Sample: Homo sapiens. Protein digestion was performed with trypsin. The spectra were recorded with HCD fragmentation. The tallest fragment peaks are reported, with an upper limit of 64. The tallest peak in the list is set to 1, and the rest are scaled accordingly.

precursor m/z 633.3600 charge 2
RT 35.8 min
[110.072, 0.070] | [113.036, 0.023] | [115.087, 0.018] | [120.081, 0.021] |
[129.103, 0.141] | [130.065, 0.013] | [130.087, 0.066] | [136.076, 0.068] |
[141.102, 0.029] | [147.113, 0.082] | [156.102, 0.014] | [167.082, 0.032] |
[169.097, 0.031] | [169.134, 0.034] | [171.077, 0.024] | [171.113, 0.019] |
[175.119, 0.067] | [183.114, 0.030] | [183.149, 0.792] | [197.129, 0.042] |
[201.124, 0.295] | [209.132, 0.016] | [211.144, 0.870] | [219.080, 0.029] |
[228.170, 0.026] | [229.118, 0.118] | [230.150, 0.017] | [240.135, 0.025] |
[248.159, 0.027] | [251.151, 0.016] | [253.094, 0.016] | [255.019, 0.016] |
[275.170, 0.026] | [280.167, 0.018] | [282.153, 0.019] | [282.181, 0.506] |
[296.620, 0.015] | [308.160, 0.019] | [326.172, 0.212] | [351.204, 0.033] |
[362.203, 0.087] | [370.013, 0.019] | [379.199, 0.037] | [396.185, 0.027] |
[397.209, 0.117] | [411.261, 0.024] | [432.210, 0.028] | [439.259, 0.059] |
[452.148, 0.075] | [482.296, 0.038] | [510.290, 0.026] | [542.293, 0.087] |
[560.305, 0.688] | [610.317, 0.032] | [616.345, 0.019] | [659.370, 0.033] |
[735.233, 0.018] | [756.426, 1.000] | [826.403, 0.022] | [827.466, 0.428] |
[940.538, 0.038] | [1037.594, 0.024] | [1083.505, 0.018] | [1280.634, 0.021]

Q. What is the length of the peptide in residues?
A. Length: 13 residues.

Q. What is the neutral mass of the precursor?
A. A neutral mass of 1264.705 Da follows from (m/z − 1.00728) × 2.

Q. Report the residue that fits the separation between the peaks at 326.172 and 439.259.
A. Between the peaks lies a gap of 113.087, matching leucine or isoleucine (L/I), for which the residue mass is 113.084.

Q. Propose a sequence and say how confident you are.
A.
* DLPLAPVPTSGAK [99%]

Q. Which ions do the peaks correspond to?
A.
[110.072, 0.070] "n/a" | [113.036, 0.023] "n/a" | [115.087, 0.018] "n/a" | [120.081, 0.021] "n/a" |
[129.103, 0.141] "y1-H2O" | [130.065, 0.013] "n/a" | [130.087, 0.066] "y1-NH3" | [136.076, 0.068] "n/a" |
[141.102, 0.029] "int(AP-CO)" | [147.113, 0.082] "y1" | [156.102, 0.014] "n/a" | [167.082, 0.032] "n/a" |
[169.097, 0.031] "int(AP)" | [169.134, 0.034] "int(PV-CO)" | [171.077, 0.024] "n/a" | [171.113, 0.019] "n/a" |
[175.119, 0.067] "n/a" | [183.114, 0.030] "n/a" | [183.149, 0.792] "int(LP-CO)" | [197.129, 0.042] "int(PV)" |
[201.124, 0.295] "a2" | [209.132, 0.016] "n/a" | [211.144, 0.870] "int(LP)" | [219.080, 0.029] "n/a" |
[228.170, 0.026] "n/a" | [229.118, 0.118] "b2" | [230.150, 0.017] "n/a" | [240.135, 0.025] "n/a" |
[248.159, 0.027] "n/a" | [251.151, 0.016] "n/a" | [253.094, 0.016] "n/a" | [255.019, 0.016] "n/a" |
[275.170, 0.026] "y3" | [280.167, 0.018] "n/a" | [282.153, 0.019] "n/a" | [282.181, 0.506] "int(PLA)" |
[296.620, 0.015] "n/a" | [308.160, 0.019] "b3-H2O" | [326.172, 0.212] "b3" | [351.204, 0.033] "n/a" |
[362.203, 0.087] "y4" | [370.013, 0.019] "n/a" | [379.199, 0.037] "n/a" | [396.185, 0.027] "n/a" |
[397.209, 0.117] "n/a" | [411.261, 0.024] "a4" | [432.210, 0.028] "n/a" | [439.259, 0.059] "b4" |
[452.148, 0.075] "n/a" | [482.296, 0.038] "a5" | [510.290, 0.026] "b5" | [542.293, 0.087] "y6-H2O" |
[560.305, 0.688] "y6" | [610.317, 0.032] "n/a" | [616.345, 0.019] "n/a" | [659.370, 0.033] "y7" |
[735.233, 0.018] "n/a" | [756.426, 1.000] "y8" | [826.403, 0.022] "n/a" | [827.466, 0.428] "y9" |
[940.538, 0.038] "y10" | [1037.594, 0.024] "y11" | [1083.505, 0.018] "n/a" | [1280.634, 0.021] "n/a"

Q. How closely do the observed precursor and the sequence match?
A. Compared with the calculated m/z (633.3586), the error amounts to +2.2 ppm.

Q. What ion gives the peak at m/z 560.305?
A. The identity of the m/z 560.305 peak is y6: the last 6 residues (PTSGAK), charge 1+.

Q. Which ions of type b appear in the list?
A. b2, b3, b4 and b5.